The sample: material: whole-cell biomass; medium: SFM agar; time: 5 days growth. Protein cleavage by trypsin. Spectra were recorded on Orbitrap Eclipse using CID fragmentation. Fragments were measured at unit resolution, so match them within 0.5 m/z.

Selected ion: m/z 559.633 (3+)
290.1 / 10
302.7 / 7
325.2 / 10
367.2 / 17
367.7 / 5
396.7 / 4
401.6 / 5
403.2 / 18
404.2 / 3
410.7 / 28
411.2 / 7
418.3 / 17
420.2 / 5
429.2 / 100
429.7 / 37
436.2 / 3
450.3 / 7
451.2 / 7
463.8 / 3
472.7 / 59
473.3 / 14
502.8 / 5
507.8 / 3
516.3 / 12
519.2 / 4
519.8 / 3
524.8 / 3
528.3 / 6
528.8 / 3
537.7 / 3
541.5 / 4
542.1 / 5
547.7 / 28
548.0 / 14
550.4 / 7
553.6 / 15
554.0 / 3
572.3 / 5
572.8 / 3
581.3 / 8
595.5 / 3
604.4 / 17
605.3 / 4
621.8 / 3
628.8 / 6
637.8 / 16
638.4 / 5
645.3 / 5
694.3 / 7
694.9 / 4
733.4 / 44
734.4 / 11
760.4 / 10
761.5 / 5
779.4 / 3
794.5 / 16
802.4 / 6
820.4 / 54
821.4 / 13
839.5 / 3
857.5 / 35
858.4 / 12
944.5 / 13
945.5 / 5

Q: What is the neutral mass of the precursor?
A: The m/z less the proton mass (1.00728), all multiplied by 3, is 1675.877 Da.

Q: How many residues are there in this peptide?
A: Peptide length = 11 residues.

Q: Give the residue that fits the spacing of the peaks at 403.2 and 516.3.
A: A residue mass of 113.1, that of leucine or isoleucine (L/I), matches the observed gap of 113.1.

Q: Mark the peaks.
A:
* 290.1 = y2
* 403.2 = y3
* 516.3 = y4
* 645.3 = y5
* 760.4 = y6
* 857.5 = y7
* 429.2 = y7(2+)
* 944.5 = y8
* 472.7 = y8(2+)
* 418.3 = b1
* 604.4 = b2
* 733.4 = b3
* 367.2 = b3(2+)
* 820.4 = b4
* 410.7 = b4(2+)
* 581.3 = b7(2+)
* 637.8 = b8(2+)
* 694.3 = b9(2+)
* 839.5 = y7-H2O
* 802.4 = b4-H2O
* 553.6 = prec-H2O(3+)
* 404.2 = y3 isotope
* 605.3 = b2 isotope
* 734.4 = b3 isotope
* 761.5 = y6 isotope
* 821.4 = b4 isotope
* 858.4 = y7 isotope
* 945.5 = y8 isotope

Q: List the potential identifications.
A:
- [+304.2071]-LWESPDELLDR [secure, 99%]

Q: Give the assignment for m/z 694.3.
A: The peak at m/z 694.3 is b9(2+): the first 9 residues (LWESPDELL), charge 2+.

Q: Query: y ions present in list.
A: y2, y3, y4, y5, y6, y7 and y8.

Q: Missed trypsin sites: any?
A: There are none.